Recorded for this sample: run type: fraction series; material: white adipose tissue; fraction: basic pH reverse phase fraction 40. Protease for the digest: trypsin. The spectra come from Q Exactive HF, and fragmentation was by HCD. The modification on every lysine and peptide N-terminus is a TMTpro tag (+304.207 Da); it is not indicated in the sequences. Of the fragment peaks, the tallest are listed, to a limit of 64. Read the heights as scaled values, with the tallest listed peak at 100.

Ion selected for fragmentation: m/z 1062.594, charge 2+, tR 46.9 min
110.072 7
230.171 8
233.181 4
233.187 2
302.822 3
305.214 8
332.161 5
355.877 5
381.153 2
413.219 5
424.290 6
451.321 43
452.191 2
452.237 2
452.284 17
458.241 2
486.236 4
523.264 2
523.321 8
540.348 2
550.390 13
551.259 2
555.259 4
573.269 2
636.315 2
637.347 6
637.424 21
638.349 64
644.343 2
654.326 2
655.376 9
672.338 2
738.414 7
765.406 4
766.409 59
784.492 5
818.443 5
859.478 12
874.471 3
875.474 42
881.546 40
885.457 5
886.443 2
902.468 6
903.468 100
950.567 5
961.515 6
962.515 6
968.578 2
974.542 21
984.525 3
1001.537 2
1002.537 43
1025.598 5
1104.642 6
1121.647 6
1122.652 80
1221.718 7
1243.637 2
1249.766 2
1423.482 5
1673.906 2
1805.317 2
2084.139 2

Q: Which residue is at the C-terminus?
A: That is lysine (K).

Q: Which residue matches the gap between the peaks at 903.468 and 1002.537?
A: Taking the difference yields 99.069, in agreement with valine (V), residue mass 99.068.

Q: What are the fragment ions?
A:
451.321  y1
550.390  y2
637.424  y3
784.492  y4
881.546  y5
968.578  y6
1025.598  y7
1122.652  y8
1221.718  y9
452.284  b1
523.321  b2
638.349  b3
766.409  b4
903.468  b5
1002.537  b6
1243.637  b9
950.567  y6-H2O
1104.642  y8-H2O
885.457  b5-H2O
886.443  b5-NH3
984.525  b6-H2O
424.290  a1
738.414  a4
875.474  a5
974.542  a6
332.161  internal SPF
381.153  internal DQH
452.191  internal ADQH
486.236  internal PGSPF
573.269  internal PGSPFS
110.072  Imm-H
305.214  tag ion

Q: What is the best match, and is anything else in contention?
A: FADQHVPGSPFSVK
Probability: 0.99

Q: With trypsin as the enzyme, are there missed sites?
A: None were missed.

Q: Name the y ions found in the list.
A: y1, y2, y3, y4, y5, y6, y7, y8 and y9.

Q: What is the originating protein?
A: Filamin-A (Flna, Q8BTM8), residues 2120 to 2133.